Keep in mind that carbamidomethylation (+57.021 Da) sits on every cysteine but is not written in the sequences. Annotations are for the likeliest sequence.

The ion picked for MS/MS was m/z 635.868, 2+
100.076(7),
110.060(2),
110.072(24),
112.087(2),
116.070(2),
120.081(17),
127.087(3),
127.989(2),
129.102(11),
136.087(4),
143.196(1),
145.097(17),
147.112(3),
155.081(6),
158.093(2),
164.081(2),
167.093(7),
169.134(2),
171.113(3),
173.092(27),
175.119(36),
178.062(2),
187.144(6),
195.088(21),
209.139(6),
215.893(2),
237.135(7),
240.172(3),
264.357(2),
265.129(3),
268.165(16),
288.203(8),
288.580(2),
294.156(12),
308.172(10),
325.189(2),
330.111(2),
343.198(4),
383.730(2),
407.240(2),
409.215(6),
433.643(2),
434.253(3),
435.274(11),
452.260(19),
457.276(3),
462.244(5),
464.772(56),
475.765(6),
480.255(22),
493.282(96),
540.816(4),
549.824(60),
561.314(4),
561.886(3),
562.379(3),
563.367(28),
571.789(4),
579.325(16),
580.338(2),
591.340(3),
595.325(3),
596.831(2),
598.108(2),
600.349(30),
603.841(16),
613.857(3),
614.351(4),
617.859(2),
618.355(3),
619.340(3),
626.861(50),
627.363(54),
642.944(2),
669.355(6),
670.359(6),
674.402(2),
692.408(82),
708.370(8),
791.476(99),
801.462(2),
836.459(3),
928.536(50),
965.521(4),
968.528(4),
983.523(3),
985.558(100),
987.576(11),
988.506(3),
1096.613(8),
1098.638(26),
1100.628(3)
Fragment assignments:
immonium H 110.072
immonium R-NH3 112.087
immonium F 120.081
a2 145.097
b2-H2O 155.081
y1-NH3 158.093
int. GH-CO 167.093
int. IG 171.113
b2 173.092
y1 175.119
int. GH 195.088
int. HV-CO 209.139
int. HV 237.135
b3-H2O 268.165
y2 288.203
int. GHV 294.156
int. IGH 308.172
b4-H2O 325.189
b4 343.198
int. IGHV 407.240
y3 435.274
a5 452.260
b5-H2O 462.244
y7(2+) 464.772
b5 480.255
y8(2+) 493.282
y9-H2O(2+) 540.816
y9(2+) 549.824
b6-H2O 561.314
y4 563.367
b6 579.325
y10-H2O(2+) 591.340
y10(2+) 600.349
precursor-H2O(2+) 626.861
precursor-H2O(2+) 13C 627.363
y5-H2O 674.402
y5 692.408
b7 708.370
y6 791.476
b8 836.459
y7 928.536
b9-H2O 965.521
y8-NH3 968.528
b9 983.523
y8 985.558
b10 1096.613
y9 1098.638
Leading candidate: ATIGHVEKFLR
Posterior probability: 0.99
Mods: none; Backbone bonds with an ion: 10 of 10; From protein: Polycomb group RING finger protein 6 (PCGF6, Q9BYE7); Precursor neutral mass: 1269.721 Da; Order not shown by the fragments: none

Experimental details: organism=Homo sapiens. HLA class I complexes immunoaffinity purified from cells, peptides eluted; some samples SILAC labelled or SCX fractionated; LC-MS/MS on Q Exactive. Sample conditions: strain: SUP-B15; material: cells; extract: HLA class I bound peptides (immunoprecipitation); method: Q Exactive. Fragmentation technique: HCD.